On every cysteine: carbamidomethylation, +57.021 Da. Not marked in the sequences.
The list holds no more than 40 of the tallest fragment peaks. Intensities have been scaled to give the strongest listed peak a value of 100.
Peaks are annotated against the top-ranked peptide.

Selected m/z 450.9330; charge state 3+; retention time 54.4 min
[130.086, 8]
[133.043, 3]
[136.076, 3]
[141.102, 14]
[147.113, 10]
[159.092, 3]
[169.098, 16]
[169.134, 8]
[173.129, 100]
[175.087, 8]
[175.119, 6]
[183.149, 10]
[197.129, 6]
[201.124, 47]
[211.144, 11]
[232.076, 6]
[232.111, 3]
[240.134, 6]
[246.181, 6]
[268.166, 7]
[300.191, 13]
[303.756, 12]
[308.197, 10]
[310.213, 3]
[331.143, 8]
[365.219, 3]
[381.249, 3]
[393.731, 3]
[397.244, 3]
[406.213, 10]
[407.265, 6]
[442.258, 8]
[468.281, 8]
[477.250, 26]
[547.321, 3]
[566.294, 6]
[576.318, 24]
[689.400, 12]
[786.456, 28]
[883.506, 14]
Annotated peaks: y1-NH3+ = 130.09, imm. C(cam) = 133.04, internal-PA-CO = 141.10, y1+ = 147.11, internal-PA = 169.10, internal-VP-CO = 169.13, a2+ = 173.13, internal-PL-CO = 183.15, internal-VP = 197.13, b2+ = 201.12, internal-PL = 211.14, internal-AC = 232.08, y2+ = 246.18, internal-VPA = 268.17, b3+ = 300.19, internal-PPL = 308.20, internal-IVP = 310.21, internal-VAC = 331.14, internal-VPAP = 365.22, internal-IVPA = 381.25, y7++ = 393.73, b4+ = 397.24, y3+ = 406.21, internal-PPLV = 407.27, y8++ = 442.26, b5+ = 468.28, y4+ = 477.25, b6-H2O+ = 547.32, y5+ = 576.32, y6+ = 689.40, y7+ = 786.46, y8+ = 883.51
Proposed peptide: SIVPAPPLVACVK
Estimated probability: 99%
Competing matches: n/a
Elemental formula: C62H107N15O16S
Theoretical neutral mass: 1349.7741 Da
Precursor mass error: +2.3 ppm
Matched intensity: 90%
Bonds covered: 11 of 12
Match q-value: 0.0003
Neutral mass: 1349.777 Da
Order not shown by the fragments: S1-I2

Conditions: The sample comes from Equus caballus. nanoLC C18 90-min gradient, Q Exactive HF data-dependent top-16 HCD, label-free quantification. Proteolysis: trypsin. Spectra were acquired on Q Exactive HF.